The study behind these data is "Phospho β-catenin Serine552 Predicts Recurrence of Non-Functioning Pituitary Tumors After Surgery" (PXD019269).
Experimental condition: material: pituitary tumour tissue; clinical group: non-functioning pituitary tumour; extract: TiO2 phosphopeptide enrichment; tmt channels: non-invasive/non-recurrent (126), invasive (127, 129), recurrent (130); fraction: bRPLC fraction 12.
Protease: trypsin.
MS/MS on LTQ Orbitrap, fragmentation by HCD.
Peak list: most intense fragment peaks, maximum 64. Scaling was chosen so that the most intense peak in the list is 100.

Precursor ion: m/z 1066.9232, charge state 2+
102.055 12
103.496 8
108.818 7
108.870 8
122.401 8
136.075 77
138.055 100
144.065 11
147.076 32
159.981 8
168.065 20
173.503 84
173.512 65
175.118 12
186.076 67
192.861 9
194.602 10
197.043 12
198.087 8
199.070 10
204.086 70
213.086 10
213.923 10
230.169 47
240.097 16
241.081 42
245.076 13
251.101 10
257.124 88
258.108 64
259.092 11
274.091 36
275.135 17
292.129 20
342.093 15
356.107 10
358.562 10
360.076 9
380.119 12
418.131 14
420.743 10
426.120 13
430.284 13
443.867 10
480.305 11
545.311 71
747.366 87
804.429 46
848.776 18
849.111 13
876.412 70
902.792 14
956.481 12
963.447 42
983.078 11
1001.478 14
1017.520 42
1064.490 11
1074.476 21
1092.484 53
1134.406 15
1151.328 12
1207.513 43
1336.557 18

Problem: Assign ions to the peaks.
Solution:
147.08 → y1 +Q
275.14 → y2 +Q
430.28 → b2 +[+229.1629]-SL
545.31 → b3 +D
747.37 → b5 +SD
876.41 → b6 +E
963.45 → b7 +S
1092.48 → b8 +E
1207.51 → b9 +D
1336.56 → b10 +E
257.12 → y2-H2O
258.11 → y2-NH3
1074.48 → b8-H2O
1064.49 → a8
102.06 → imm(E)
136.08 → imm(Y)
230.17 → cleaved tag

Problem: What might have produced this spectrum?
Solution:
- [+229.1629]-SLDSDESEDEEDDYQQ (0.99)

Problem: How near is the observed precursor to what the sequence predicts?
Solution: m/z calculated: 1066.9269. Resulting error: -3.5 ppm.